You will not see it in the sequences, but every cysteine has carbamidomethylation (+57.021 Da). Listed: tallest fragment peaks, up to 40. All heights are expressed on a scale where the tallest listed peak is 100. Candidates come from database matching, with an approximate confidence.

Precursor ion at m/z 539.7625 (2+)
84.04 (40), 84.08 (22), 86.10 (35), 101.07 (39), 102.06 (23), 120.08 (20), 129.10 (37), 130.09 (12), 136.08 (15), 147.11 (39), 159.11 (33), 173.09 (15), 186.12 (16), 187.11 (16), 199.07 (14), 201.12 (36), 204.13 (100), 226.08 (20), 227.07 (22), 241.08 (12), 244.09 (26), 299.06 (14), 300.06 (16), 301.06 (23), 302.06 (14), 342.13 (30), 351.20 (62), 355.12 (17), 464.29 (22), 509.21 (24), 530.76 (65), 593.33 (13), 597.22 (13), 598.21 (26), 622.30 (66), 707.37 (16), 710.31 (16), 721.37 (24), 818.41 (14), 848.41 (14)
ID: QDQNELFGK [secure]
Mods: none
Chemical formula: C46H71N13O17
Theoretical neutral mass: 1077.5091 Da
Error: +1.3 ppm
From protein: Splicing factor 3A subunit 3 (SF3A3, Q12874)
Residues: 204-212
Neutral mass: 1077.510 Da
Order taken from the database: Q1-D2
Assigned peaks: 204.13 -> y2 | 530.76 -> parent-H2O++ | 351.20 -> y3 | 84.04 -> immonium E-H2O | 101.07 -> a1 | 147.11 -> y1 | 129.10 -> y1-H2O | 86.10 -> immonium L/I | 244.09 -> b2 | 598.21 -> b5-NH3 | 102.06 -> immonium E | 464.29 -> y4 | 227.07 -> b2-NH3 | 84.08 -> immonium K-NH3 | 226.08 -> b2-H2O | 120.08 -> immonium F | 355.12 -> b3-NH3 | 710.31 -> b6-H2O | 186.12 -> y2-H2O | 187.11 -> y2-NH3 | 707.37 -> y6 | 818.41 -> y7-NH3 | 597.22 -> b5-H2O | 593.33 -> y5 | 130.09 -> y1-NH3

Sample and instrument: Sample: Homo sapiens. Experimental condition: run type: fraction series; strain: Hep3B; material: cells; health: hepatocellular carcinoma; method: Q Exactive, data-dependent LC-MS/MS; fraction: fraction 19. The peptide ions were fragmented by HCD.